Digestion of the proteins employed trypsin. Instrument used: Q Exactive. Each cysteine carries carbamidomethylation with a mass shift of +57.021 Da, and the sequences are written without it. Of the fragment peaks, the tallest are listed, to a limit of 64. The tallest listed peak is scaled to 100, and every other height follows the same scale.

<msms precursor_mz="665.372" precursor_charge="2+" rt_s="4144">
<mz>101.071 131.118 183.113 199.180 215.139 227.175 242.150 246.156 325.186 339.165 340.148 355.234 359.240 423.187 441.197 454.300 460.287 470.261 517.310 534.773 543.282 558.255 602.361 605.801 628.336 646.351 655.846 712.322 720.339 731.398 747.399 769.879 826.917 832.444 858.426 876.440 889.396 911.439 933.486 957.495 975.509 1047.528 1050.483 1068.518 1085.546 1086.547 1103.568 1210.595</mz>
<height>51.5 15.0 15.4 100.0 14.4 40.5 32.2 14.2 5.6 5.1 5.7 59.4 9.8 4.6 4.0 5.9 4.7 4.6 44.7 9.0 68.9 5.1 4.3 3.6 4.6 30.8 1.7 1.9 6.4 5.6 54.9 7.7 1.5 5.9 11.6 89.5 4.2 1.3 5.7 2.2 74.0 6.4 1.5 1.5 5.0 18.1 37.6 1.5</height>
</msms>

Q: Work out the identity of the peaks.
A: 101.071: Q immonium; 199.180: a2; 215.139: int. TI; 227.175: b2; 242.150: int. IQ; 246.156: y2; 355.234: b3; 359.240: y3; 454.300: b4; 460.287: y4; 470.261: int. IQVE; 517.310: y5; 543.282: y10-H2O(2+); 628.336: y6-H2O; 646.351: y6; 747.399: y7; 858.426: y8-H2O; 876.440: y8; 957.495: y9-H2O; 975.509: y9; 1086.547: y10-NH3; 1103.568: y10

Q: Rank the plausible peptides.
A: LIQVETEGTIAR
Probability correct: 0.99